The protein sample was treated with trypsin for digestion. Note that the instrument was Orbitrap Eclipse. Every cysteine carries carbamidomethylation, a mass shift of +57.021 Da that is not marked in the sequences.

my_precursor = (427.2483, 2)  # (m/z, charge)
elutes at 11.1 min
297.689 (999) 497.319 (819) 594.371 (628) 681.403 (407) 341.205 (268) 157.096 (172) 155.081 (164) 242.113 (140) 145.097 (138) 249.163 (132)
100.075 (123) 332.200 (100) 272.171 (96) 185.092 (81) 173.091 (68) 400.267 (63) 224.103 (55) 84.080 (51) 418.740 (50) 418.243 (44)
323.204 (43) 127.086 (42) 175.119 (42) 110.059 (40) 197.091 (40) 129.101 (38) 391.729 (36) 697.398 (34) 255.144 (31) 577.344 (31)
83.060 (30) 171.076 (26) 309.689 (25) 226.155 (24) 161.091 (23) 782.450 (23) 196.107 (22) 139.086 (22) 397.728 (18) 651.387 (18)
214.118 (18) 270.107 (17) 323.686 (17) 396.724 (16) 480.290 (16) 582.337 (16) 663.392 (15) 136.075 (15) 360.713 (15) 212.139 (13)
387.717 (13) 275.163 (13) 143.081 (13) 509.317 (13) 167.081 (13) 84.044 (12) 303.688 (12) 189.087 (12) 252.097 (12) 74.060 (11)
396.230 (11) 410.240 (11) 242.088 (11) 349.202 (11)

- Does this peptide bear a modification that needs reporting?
  No modifications to list.

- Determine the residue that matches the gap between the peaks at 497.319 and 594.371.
  With a residue mass of 97.053, proline (P) matches the gap of 97.052.

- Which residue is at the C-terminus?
  Arginine, i.e. R.

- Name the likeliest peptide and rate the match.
  * STAPPPKR | 95%

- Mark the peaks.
  297.69 is y5 2+, 497.32 is y4, 594.37 is y5, 155.08 is internal-TA-H2O, 242.11 is b3-H2O, 145.10 is internal-TA-CO, 249.16 is y4 2+, 173.09 is internal-TA, 400.27 is y3, 84.08 is imm(K-NH3), 418.24 is parent-H2O 2+, 175.12 is y1, 577.34 is y5-NH3, 171.08 is b2-H2O, 226.16 is internal-PK, 161.09 is a2, 480.29 is y4-NH3, 189.09 is b2, 74.06 is imm(T)

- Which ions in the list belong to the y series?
  y1, y3, y4 and y5.

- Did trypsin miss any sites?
  Cleavage did not occur after K7; the total is 1.